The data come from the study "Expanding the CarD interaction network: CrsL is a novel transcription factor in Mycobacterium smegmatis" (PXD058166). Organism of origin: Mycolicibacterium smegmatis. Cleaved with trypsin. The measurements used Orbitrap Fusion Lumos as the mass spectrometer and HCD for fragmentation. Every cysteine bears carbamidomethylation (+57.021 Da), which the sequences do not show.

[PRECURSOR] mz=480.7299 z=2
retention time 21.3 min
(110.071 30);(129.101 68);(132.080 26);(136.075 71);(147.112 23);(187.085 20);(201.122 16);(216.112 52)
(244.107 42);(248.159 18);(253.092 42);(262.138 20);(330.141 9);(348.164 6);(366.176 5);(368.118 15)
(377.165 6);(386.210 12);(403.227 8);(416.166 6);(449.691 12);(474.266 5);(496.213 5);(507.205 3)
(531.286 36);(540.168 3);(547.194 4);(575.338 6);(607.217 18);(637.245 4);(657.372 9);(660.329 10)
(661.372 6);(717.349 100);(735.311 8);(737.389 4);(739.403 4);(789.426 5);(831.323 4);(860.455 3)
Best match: GWGEGAVER (0.99)
PTMs: none
Formula: C41H61N13O14
Monoisotopic mass: 959.4461 Da
Precursor error: -0.9 ppm
Residues whose order the peaks leave open: G1-W2, V7-R9
Marked peaks: 216.112: a2; 244.107: b2; 403.227: y3; 474.266: y4; 531.286: y5; 660.329: y6; 717.349: y7